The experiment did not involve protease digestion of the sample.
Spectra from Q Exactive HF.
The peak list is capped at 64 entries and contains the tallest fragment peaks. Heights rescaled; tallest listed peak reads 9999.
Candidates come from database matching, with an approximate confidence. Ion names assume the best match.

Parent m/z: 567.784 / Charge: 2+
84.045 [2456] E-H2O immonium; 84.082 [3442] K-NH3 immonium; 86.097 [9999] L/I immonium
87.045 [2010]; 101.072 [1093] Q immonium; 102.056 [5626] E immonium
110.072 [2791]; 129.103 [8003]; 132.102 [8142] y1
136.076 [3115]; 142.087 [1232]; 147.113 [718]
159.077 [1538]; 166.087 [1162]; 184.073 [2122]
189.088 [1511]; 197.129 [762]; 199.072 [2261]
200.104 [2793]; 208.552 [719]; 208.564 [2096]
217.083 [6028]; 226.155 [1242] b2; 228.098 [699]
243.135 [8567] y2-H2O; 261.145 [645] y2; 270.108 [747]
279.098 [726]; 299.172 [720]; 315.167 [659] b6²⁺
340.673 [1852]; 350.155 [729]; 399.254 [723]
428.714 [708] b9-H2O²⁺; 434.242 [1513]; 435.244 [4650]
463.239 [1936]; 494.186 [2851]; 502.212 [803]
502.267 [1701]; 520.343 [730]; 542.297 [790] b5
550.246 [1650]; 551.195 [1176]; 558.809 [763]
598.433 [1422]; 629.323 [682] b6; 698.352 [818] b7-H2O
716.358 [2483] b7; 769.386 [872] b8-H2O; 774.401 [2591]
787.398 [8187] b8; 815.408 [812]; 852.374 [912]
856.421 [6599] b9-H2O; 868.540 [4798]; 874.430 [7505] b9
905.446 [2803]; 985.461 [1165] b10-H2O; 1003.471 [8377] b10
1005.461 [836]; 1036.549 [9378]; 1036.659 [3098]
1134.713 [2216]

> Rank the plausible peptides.
KPSTQSSASEL
Est. probability: 0.99